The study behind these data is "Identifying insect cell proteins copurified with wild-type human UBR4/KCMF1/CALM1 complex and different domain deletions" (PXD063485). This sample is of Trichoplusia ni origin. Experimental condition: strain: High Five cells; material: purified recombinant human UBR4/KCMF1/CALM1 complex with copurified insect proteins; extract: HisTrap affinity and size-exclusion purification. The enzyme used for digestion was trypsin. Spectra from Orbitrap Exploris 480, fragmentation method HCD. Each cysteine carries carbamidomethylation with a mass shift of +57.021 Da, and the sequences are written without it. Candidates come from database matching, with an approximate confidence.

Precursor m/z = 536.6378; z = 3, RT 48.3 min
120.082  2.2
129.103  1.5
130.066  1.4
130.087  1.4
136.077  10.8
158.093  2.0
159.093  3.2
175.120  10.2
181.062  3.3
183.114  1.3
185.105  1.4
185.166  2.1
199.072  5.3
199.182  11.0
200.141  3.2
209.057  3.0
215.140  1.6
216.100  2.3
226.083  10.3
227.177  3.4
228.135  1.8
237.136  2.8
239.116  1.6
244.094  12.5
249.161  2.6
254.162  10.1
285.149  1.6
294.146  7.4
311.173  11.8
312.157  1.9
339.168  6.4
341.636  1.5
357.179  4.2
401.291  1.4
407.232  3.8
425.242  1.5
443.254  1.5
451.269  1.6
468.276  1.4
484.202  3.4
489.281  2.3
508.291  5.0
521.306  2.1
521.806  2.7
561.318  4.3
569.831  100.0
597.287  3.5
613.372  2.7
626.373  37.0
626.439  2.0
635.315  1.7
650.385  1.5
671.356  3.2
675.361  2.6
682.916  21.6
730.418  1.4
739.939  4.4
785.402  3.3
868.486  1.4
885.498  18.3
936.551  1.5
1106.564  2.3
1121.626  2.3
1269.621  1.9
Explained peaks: {"y1-NH3": 158.093, "imm(W)": 159.093, "y1": 175.120, "internal II-CO": 199.182, "internal NI-CO": 200.141, "a2": 216.100, "b2-H2O": 226.083, "internal II": 227.177, "internal NI": 228.135, "b2": 244.094, "internal PR": 254.162, "b3-H2O": 339.168, "b3": 357.179, "y7 2+": 443.254, "y4": 489.281, "y8 2+": 521.306, "y8 2+ 13C": 521.806, "y9-NH3 2+": 561.318, "y9 2+": 569.831, "y10 2+": 626.373, "internal PRPIW": 650.385, "y5": 675.361, "y11 2+": 682.916, "y12 2+": 739.939, "y7": 885.498, "y9-NH3": 1121.626}
Candidates, best first:
- ENIIPRPIWQSVR (prob. 0.99)
Elemental formula: C73H118N22O19
Calculated monoisotopic mass: 1606.8944 Da
Precursor mass error: -1.7 ppm
Share of listed intensity explained: 72%
Backbone bonds with an ion: 9 of 12
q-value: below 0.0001
Organism: Trichoplusia ni